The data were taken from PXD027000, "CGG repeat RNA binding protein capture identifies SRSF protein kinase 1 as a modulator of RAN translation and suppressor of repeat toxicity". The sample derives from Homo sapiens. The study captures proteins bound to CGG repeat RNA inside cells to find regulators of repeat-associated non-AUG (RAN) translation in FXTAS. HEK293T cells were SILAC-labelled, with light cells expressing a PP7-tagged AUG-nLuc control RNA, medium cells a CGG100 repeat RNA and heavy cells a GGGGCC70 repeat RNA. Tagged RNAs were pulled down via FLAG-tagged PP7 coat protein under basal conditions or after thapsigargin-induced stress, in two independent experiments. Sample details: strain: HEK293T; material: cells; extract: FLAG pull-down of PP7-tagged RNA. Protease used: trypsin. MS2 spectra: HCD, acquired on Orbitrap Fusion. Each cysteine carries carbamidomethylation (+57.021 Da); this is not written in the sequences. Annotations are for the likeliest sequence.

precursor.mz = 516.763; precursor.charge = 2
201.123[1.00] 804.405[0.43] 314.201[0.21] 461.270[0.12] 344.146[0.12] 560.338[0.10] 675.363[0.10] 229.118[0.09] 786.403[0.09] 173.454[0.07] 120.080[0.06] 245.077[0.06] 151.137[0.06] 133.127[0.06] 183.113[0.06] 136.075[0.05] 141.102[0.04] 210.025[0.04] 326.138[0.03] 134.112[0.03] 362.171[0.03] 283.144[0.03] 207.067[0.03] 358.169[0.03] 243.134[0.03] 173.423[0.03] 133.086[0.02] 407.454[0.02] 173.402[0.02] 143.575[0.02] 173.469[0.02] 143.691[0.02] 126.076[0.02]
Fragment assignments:
* 151.137 = y(1) +K(+4.03)
* 314.201 = y(2) +Y
* 461.270 = y(3) +F
* 560.338 = y(4) +V
* 675.363 = y(5) +D
* 804.405 = y(6) +E
* 229.118 = b(2) +DI
* 133.127 = y(1)-H2O
* 134.112 = y(1)-NH3
* 786.403 = y(6)-H2O
* 201.123 = a(2)
* 243.134 = int. IE
* 245.077 = int. ED
* 344.146 = int. EDV
* 362.171 = int. DVF
* 120.080 = F immonium
* 136.075 = Y immonium
Leading candidate: DIEDVFYK(+4.03) (prob. 99%)
PTMs: a SILAC label on K8 | Elemental formula: C48H65[2H]4N9O16 | Calculated mass: 1031.5113 Da | Explained intensity: 84% | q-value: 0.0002 | Source protein: Serine/arginine-rich splicing factor 1 (SRSF1, Q07955) | Protein positions: 31-38 | Species: Homo sapiens | Measured neutral mass: 1031.511 Da | Residues the ladder does not order: D1-I2